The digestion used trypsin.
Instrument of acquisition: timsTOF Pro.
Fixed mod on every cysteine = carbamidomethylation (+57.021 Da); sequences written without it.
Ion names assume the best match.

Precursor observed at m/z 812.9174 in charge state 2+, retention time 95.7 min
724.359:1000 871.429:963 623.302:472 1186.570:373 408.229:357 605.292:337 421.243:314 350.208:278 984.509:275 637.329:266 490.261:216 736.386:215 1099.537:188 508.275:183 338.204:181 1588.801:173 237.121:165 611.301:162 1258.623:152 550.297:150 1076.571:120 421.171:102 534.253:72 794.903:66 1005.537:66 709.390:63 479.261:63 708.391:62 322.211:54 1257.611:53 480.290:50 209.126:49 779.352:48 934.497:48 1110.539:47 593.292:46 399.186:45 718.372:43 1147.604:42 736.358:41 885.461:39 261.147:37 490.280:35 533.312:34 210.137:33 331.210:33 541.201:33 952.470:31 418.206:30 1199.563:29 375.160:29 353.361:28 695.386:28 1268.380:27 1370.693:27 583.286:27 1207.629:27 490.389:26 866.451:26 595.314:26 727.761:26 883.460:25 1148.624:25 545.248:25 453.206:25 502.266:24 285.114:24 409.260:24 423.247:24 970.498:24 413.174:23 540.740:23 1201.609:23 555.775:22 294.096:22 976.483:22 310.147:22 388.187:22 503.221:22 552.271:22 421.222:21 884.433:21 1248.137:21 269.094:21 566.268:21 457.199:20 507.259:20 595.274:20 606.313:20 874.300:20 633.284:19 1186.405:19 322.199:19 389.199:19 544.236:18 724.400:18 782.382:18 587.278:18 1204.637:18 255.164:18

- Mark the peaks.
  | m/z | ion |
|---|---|
| 479.261 | y5 |
| 550.297 | y6 +A |
| 637.329 | y7 +S |
| 724.359 | y8 +S |
| 871.429 | y9 +F |
| 984.509 | y10 +L |
| 1099.537 | y11 +D |
| 1186.570 | y12 +S |
| 421.243 | b4-H2O |
| 508.275 | b5-H2O |
| 623.302 | b6-H2O |
| 736.386 | b7-H2O |
| 883.460 | b8-H2O |

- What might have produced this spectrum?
  LIPDSDLFSSAAFGGK [firm, 99%]